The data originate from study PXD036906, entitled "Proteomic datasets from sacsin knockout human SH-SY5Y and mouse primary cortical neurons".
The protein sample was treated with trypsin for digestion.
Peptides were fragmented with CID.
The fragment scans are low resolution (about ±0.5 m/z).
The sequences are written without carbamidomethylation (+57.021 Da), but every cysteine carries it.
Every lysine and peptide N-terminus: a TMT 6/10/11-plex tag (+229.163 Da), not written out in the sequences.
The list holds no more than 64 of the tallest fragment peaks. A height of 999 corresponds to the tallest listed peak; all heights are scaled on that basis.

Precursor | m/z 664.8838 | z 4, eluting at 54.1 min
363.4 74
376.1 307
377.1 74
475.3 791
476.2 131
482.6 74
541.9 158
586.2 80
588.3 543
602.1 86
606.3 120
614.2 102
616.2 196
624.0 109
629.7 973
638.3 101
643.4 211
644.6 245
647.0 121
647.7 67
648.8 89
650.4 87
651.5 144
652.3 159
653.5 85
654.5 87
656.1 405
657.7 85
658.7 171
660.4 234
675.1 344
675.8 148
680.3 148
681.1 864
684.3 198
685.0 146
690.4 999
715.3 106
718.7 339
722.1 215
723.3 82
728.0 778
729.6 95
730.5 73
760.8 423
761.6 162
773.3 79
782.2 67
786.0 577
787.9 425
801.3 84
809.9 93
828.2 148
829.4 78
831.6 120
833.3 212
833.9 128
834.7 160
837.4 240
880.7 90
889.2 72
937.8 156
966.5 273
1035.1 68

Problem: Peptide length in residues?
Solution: Residues: 18.

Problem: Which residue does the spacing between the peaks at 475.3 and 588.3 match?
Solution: The spacing comes out at 113.0. That corresponds to leucine or isoleucine (L/I), residue mass 113.1.

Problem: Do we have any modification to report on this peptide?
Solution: None to report.

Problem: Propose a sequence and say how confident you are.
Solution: SALDKTEELEVSNGHLVK, 99%

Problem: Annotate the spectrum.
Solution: 376.1 = y1 +K | 475.3 = y2 +V | 588.3 = y3 +L | 363.4 = y4++ +H | 782.2 = y5 +G | 541.9 = y8++ +VSN | 606.3 = y9++ +E | 681.1 = y14+++ | 616.2 = b4 | 787.9 = b10++ | 837.4 = b11++ +V | 937.8 = b13++ +SN | 1035.1 = b15++ +GH | 690.4 = b15+++ | 966.5 = b14++ or y7-NH3 | 660.4 = precursor-H2O++++ | 377.1 = y1 isotope | 476.2 = y2 isotope

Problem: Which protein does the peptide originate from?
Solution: Isoform 2 of Leucine-rich repeat flightless-interacting protein 1 (Lrrfip1, Q3UZ39-2), residues 595 to 612 (not unique: other genes encoding it, 2).

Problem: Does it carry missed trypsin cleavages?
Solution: It contains 1, located after K5.